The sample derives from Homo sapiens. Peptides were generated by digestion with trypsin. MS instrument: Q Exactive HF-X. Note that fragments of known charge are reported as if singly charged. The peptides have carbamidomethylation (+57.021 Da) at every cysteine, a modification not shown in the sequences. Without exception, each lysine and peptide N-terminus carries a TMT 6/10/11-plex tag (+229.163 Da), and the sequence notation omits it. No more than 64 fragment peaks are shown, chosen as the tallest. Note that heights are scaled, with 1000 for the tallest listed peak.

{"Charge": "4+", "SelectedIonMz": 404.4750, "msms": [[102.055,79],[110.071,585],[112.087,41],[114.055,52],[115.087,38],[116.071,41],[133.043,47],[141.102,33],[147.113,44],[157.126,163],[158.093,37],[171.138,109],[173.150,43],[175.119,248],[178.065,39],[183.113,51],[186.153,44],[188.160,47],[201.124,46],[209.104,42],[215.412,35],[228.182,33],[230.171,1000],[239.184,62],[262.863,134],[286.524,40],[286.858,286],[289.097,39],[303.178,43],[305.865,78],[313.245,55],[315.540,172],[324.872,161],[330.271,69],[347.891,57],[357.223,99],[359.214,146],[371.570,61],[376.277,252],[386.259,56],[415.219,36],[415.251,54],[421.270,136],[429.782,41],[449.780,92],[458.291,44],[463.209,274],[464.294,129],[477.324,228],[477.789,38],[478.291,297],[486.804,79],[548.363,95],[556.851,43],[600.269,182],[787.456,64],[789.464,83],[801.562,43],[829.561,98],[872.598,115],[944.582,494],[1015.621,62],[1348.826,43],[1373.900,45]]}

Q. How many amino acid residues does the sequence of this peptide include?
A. It contains 9 residues.

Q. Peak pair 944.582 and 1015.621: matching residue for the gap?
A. The gap is 71.039, which matches alanine (A), residue mass 71.037.

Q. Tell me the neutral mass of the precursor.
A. The neutral mass is 1613.871 Da, from (m/z − 1.00728) × 4.

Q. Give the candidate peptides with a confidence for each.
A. ELKDAHCQR (firm, 99%)

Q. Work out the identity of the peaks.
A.
- Imm-E, 102.055
- Imm-H, 110.071
- Imm-R-NH3, 112.087
- Imm-C(cam), 133.043
- y1-NH3, 158.093
- y1, 175.119
- whole tag, 230.171
- y2, 303.178
- b1, 359.214
- y3, 463.209
- y4, 600.269
- a3, 801.562
- b3, 829.561
- b4, 944.582
- b5, 1015.621